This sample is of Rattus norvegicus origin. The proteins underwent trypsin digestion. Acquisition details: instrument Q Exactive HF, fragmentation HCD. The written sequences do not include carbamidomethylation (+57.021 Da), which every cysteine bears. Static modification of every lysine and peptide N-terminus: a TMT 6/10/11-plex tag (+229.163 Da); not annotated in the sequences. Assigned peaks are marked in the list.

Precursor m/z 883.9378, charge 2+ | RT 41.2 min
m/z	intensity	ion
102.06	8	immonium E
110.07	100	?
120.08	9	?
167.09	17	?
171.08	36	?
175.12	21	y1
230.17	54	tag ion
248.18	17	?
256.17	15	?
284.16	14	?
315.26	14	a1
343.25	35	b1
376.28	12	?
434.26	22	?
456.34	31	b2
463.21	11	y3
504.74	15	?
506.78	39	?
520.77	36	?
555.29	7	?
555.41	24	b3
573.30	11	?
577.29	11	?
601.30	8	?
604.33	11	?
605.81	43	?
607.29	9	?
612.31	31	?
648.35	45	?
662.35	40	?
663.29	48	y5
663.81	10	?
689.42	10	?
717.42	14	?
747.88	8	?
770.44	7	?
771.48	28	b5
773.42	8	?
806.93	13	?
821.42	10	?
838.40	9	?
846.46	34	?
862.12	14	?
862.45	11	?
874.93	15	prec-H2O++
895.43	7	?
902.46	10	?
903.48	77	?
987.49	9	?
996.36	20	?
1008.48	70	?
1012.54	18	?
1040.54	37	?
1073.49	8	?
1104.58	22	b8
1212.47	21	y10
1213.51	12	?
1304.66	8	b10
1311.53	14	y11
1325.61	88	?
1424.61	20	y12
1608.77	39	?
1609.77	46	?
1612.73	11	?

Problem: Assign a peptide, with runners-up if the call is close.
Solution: {"LLVTDMSDAEQCR": "99%"}